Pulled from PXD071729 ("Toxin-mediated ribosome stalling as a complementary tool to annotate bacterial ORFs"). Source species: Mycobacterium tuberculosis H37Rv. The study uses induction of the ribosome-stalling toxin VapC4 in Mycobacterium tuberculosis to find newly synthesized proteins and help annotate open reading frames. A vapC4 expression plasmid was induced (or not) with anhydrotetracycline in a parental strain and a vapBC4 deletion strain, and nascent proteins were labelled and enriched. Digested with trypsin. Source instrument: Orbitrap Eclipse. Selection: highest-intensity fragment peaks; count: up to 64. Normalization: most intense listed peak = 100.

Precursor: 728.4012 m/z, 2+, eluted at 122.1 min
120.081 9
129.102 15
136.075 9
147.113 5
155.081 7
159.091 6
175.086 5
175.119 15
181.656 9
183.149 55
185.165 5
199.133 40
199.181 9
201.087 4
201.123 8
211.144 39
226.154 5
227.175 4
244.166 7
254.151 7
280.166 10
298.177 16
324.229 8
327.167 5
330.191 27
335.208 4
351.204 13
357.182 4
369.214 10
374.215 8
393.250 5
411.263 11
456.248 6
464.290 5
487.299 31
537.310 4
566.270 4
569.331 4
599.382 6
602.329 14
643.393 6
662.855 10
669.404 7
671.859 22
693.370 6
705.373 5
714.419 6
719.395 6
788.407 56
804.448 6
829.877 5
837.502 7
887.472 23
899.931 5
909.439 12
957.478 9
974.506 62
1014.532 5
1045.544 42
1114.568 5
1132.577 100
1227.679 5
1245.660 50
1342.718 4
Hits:
  LPLSASVWDIAQR (secure)
PTMs: none | Molecular formula: C66H106N18O19 | Precursor error: -0.2 ppm | Matched intensity: 69% | Bond coverage: 11 of 12 | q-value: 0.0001 | Protein match: Conserved protein (Rv3190A, I6XGJ1) | Species: Mycobacterium tuberculosis
Identified fragments:
y10 1132.577
y8 974.506
y6 788.407
a2 183.149
y11 1245.660
y9 1045.544
b2 211.144
y4 487.299
y7 887.472
y12(2+) 671.859
int(PLS) 298.177
y1 175.119
y5 602.329
b4 411.263
int(PLSA) 369.214
int(PLS-18) 280.166
y12-18(2+) 662.855
y8-17 957.478
y3 374.215
int(LS) 201.123
b3 324.229
imm. W 159.091
int(PLSAS) 456.248
precursor-18(2+) 719.395
b5-18 464.290
b4-18 393.250
y10-18 1114.568
b6 569.331
y12 1342.718